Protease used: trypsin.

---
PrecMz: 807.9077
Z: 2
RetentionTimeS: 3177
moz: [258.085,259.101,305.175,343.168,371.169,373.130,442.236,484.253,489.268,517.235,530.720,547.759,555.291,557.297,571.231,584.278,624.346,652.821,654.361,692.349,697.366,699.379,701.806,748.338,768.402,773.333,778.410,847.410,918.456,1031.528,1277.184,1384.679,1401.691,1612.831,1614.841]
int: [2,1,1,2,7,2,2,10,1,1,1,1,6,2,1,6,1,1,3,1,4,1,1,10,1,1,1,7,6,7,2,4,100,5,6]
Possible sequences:
* [Carbamidomethyl]-GVPC[Carbamidomethyl]LIAVEQDATGK (tentative)
Peak labels: y3 = 305.175 | y7 = 748.338 | y8 = 847.410 | y9 = 918.456 | y10 = 1031.528 | y12(2+) = 652.821 | y13 = 1401.691 | b5 = 584.278 | b6 = 697.366 | b7 = 768.402 | y13-NH3 = 1384.679 | y13-H2O(2+) = 692.349 | int PC[Carbamidomethyl]L = 371.169 | int EQD = 373.130 | int PC[Carbamidomethyl]LI = 484.253 | int PC[Carbamidomethyl]LIA = 555.291 | int PC[Carbamidomethyl]LIAV = 654.361